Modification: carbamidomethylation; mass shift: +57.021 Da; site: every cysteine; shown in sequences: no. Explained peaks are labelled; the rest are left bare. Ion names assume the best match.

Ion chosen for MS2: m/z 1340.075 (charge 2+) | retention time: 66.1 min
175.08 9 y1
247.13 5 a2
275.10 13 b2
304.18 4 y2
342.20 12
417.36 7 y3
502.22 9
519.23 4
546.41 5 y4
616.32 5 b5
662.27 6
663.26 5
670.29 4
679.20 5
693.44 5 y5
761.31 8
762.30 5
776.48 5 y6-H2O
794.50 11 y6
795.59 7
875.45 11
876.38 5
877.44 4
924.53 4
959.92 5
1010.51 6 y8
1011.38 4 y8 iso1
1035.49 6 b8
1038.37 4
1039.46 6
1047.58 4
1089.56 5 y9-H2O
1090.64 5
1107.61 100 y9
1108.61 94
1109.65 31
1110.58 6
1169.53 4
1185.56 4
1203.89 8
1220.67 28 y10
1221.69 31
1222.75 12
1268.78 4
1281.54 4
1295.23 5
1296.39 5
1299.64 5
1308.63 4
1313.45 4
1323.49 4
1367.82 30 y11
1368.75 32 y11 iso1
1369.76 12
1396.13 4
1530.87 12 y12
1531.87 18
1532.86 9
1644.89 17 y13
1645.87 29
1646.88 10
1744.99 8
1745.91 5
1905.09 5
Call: NCPEDCCVNYFLPSETFELER
How sure: 0.99
Modifications: only the fixed ones
Molecular formula: C114H167N29O40S3
Share of listed intensity explained: 41%
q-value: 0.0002
Protein: Uncharacterized protein (Tb11.47.0020, Q387C3)
Taxon: Trypanosoma brucei
Residues whose order the peaks leave open: N1-C2, P3-D5, C6-V8, S14-E15

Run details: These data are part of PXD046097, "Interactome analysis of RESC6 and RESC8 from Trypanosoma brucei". Sample species: Trypanosoma brucei. Biotin labelling (100 µM, 20 min), mitochondrial isolation, streptavidin bead pulldown, SDS-aided on-bead precipitation and trypsin digestion; nano-LC on a 65 cm CSH C18 column, Orbitrap Fusion Lumos, DDA with HCD and ion trap MS2. Experimental condition: strain: procyclic form 29-13; material: mitochondrial extract; extract: streptavidin pulldown of biotinylated proteins; genotype: RESC8-TurboID, RESC14 RNAi. Digest: trypsin. Acquisition: HCD on Orbitrap Fusion Lumos. Fragments were measured at unit resolution, so match them within 0.5 m/z.